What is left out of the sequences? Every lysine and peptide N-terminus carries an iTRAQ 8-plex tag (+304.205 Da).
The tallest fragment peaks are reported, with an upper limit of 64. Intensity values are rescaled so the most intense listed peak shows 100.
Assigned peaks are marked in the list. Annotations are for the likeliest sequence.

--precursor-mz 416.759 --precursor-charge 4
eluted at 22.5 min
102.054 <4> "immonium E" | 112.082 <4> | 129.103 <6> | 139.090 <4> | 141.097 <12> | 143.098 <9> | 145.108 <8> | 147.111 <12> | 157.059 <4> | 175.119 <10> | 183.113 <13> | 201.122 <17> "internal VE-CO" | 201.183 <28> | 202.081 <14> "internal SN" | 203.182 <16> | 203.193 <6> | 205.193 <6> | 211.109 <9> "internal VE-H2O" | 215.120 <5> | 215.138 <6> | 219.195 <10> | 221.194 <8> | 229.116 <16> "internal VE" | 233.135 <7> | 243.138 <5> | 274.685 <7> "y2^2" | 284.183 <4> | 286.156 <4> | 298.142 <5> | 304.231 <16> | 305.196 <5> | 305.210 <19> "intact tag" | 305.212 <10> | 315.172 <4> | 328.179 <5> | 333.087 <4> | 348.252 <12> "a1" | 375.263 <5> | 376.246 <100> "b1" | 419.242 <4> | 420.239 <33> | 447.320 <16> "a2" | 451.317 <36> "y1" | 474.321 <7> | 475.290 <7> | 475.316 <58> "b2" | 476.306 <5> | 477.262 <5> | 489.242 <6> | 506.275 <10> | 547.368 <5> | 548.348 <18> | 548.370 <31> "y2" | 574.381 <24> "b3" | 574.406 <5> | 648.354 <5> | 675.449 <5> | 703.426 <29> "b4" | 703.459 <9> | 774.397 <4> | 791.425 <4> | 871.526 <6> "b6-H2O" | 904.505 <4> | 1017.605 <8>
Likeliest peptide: AVVEVSNLPK
Est. probability: 99%
PTMs: only the fixed ones
Elemental formula: C61[13C]14H130N18[15N]2O21
Bonds covered: 6 of 9
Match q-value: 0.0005
Precursor neutral mass: 1663.007 Da

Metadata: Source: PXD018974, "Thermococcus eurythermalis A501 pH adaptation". The sample was taken from Thermococcus eurythermalis. The proteome of the piezophilic hyperthermophilic archaeon Thermococcus eurythermalis A501 was profiled to study cross-stress adaptation. This dataset covers pH adaptation: cells grown at low pH (pH 4) or high pH (pH 9), compared with optimal conditions (85°C, pH 7, 2.3% NaCl), with four replicate cultures per condition quantified by 8-plex iTRAQ. Recorded for this sample: strain: A501; material: cells; medium: Thermococcales rich medium; time: mid-exponential phase; mixed conditions: pH 4, pH 7 (control), pH 9; genome: CP008887-CP008888. enzyme=trypsin. Instrument used: TripleTOF 5600.